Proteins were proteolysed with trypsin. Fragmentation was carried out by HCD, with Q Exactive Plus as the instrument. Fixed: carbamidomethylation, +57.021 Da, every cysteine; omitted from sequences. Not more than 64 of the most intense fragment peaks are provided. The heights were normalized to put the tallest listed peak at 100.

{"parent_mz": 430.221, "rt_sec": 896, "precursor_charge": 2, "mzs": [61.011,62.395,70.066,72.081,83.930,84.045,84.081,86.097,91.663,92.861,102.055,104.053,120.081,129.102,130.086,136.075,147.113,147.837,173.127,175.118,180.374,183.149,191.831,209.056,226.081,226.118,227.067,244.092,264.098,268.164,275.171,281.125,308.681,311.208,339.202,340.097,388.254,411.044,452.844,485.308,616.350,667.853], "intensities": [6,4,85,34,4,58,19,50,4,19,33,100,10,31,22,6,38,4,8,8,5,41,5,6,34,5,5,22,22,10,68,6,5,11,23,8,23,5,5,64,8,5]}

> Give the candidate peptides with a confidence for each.
ENMPIGAK, probability 0.99

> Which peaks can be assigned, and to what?
147.113 [y1]; 275.171 [y3]; 388.254 [y4]; 485.308 [y5]; 616.350 [y6]; 308.681 [y6 2+]; 244.092 [b2]; 129.102 [y1-H2O]; 130.086 [y1-NH3]; 226.081 [b2-H2O]; 227.067 [b2-NH3]; 102.055 [a1]; 268.164 [internal PIG]; 339.202 [internal PIGA]; 70.066 [imm(P)]; 84.045 [imm(E-H2O)]; 84.081 [imm(K-NH3)]; 86.097 [imm(L/I)]; 104.053 [imm(M)]

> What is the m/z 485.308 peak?
m/z 485.308 is identified as y5, representing the last 5 residues (PIGAK), charge 1+.